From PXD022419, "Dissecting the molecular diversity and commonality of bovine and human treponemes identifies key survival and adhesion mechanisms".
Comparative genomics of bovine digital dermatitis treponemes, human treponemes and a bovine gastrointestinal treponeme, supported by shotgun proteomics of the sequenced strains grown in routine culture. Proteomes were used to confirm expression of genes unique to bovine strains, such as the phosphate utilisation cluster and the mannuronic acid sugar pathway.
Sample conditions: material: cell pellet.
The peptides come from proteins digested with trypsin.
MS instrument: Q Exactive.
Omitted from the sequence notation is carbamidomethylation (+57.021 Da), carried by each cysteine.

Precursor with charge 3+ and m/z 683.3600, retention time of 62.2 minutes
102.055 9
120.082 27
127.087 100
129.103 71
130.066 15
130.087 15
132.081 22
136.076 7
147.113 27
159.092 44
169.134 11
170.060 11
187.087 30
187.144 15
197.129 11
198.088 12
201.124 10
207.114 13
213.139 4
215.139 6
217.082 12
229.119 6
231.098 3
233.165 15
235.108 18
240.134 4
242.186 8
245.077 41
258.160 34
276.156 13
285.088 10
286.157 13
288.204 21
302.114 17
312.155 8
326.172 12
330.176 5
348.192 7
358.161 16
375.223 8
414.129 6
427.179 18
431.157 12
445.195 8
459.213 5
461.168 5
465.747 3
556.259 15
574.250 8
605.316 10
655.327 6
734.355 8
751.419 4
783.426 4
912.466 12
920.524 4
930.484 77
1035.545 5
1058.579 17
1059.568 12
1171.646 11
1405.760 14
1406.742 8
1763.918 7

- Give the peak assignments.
  102.055: immonium E, 120.082: immonium F, 129.103: y1-18, 130.066: y2-17^2, 130.087: y1-17, 147.113: y1, 159.092: immonium W, 258.160: a2, 276.156: y2, 286.157: b2, 326.172: PVE internal, 348.192: ISF internal, 358.161: DEI internal, 375.223: y3, 431.157: WDE internal, 445.195: DEIS internal, 459.213: VETE internal, 465.747: y8^2, 556.259: PVETE internal, 605.316: y5, 655.327: PVETEV internal, 734.355: y6, 751.419: y13-17^2, 912.466: y8-18, 930.484: y8, 1058.579: y9, 1171.646: y10, 1405.760: y12

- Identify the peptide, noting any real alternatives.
  VWDEISFIKPVETEVEK
Estimated confidence: almost certain

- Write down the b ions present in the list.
  b2.

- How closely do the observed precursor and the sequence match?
  From the calculated m/z, 683.3577, an error of +3.3 ppm follows.

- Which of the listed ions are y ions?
  y1, y2, y3, y5, y6, y8, y9, y10 and y12.